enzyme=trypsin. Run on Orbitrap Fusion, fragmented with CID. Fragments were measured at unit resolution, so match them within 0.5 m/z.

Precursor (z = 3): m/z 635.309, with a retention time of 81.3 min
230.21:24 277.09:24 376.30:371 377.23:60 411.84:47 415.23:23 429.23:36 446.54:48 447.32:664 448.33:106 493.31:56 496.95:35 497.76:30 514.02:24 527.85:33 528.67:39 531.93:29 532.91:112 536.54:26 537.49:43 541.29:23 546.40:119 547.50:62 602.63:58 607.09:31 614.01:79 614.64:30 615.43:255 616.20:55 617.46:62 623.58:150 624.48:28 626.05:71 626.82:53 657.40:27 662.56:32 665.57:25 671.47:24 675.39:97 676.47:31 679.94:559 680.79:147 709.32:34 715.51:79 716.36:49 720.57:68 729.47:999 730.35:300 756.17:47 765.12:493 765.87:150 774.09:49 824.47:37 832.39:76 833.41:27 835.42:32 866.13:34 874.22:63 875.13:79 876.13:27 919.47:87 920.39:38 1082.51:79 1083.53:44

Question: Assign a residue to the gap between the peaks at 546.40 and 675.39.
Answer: Observed 128.99, residue mass 129.04, matched to glutamate (E).

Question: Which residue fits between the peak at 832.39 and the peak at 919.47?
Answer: The separation is 87.08, consistent with serine (S) at residue mass 87.03.

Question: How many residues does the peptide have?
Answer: The peptide is 12 residues long.

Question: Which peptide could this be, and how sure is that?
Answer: (tmt)-C(cam)EDPTSYM(ox)EVAK(tmt)
Match confidence: firm, 99%
Alternative assignments: -

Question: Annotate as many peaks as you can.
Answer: 376.30 y1, 447.32 y2, 546.40 y3, 675.39 y4, 493.31 y6^2+, 832.39 b5, 919.47 b6, 1082.51 b7, 615.43 b8^2+, 679.94 b9^2+, 729.47 b10^2+, 765.12 b11^2+, 657.40 y4-H2O, 532.91 b7-H2O^2+, 377.23 y1 13C, 448.33 y2 13C, 676.47 y4 13C, 833.41 b5 13C, 920.39 b6 13C, 1083.53 b7 13C

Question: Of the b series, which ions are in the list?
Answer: b5, b6, b7, b8, b9, b10 and b11.

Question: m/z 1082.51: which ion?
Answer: The ion observed at m/z 1082.51 is b7. It represents the first 7 residues (CEDPTSY), charge 1+.

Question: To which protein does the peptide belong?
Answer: Proton-coupled zinc antiporter SLC30A1 (SLC30A1, Q9Y6M5), residues 390 to 401.

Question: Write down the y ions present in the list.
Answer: y1, y2, y3, y4 and y6.